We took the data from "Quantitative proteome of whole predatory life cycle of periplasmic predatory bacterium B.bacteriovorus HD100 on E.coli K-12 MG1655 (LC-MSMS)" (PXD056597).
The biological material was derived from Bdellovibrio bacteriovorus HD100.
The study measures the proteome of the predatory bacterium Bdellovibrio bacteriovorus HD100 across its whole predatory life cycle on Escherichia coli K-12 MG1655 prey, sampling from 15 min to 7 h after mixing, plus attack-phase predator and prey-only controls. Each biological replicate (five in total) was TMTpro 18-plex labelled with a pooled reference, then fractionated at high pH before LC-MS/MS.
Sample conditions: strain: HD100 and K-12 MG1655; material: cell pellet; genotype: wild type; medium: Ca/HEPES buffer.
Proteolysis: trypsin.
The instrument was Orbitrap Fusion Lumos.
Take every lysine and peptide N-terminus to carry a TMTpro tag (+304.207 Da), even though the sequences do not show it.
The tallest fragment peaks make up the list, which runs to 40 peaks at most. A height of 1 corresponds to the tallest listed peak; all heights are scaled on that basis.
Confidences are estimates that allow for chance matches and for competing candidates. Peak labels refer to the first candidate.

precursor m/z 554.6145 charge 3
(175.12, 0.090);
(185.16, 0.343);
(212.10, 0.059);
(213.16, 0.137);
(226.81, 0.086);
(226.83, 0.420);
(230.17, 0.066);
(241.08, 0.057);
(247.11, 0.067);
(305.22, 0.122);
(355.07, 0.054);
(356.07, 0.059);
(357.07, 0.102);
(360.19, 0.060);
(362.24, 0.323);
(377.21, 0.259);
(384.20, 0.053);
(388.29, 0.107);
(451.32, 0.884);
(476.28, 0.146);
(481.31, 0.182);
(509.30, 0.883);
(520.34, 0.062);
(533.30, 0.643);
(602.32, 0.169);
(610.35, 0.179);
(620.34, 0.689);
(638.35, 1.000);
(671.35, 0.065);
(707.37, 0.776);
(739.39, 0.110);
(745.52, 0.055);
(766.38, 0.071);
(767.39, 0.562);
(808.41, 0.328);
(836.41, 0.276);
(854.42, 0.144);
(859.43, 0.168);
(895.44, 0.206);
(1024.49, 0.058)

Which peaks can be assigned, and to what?
b(3) 638.35
b(2) 509.30
y(7) 707.37
y(6) 620.34
y(5) 533.30
b(4) 767.39
y(8) 808.41
b(1) 362.24
b(5)-H2O 836.41
y(3) 377.21
y(9) 895.44
a(2) 481.31
a(3) 610.35
y(4) 476.28
b(5) 854.42
whole tag 305.22
a(4) 739.39
y(1) 175.12
y(3)-NH3 360.19
y(10) 1024.49

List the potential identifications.
GFEESTSSGVTTR [high, 99%]